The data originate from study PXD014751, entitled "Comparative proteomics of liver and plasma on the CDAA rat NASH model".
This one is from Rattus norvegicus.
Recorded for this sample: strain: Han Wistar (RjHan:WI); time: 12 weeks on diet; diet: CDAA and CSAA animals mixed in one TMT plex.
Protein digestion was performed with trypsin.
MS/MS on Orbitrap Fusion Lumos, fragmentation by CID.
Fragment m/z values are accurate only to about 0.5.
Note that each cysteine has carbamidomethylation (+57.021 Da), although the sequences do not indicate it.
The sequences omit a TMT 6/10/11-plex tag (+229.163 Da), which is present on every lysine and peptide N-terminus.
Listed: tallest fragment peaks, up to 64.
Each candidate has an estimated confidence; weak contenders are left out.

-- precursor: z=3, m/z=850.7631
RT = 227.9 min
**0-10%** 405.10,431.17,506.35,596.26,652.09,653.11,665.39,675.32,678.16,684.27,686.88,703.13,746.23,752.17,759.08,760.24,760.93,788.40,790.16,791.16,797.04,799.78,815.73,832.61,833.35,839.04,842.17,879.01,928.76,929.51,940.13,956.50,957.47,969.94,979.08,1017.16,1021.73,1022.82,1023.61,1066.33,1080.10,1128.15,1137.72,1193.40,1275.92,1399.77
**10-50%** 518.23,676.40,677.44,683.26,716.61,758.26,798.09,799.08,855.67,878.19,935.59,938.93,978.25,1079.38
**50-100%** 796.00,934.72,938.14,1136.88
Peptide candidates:
1. YLGIPGDKEYCISSDDLF [0.99]
Mods: only the fixed ones; Calculated monoisotopic mass: 2549.2765 Da; Mass error: -3.6 ppm; Backbone bonds with an ion: 9 of 17; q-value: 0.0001; Organism: Rattus norvegicus; Measured neutral mass: 2549.267 Da
Annotated peaks:
y5: 596.26
y6: 683.26
y8: 956.50
y14 2+: 938.14
b2: 506.35
b4: 676.40
b9 2+: 716.61
b10 2+: 798.09
b11 2+: 878.19
b12 2+: 934.72
b13 2+: 978.25
b14 2+: 1021.73
b16 2+: 1136.88
b15 2+ or y17 2+: 1079.38
b4 isotope: 677.44
y6 isotope: 684.27
y8 isotope: 957.47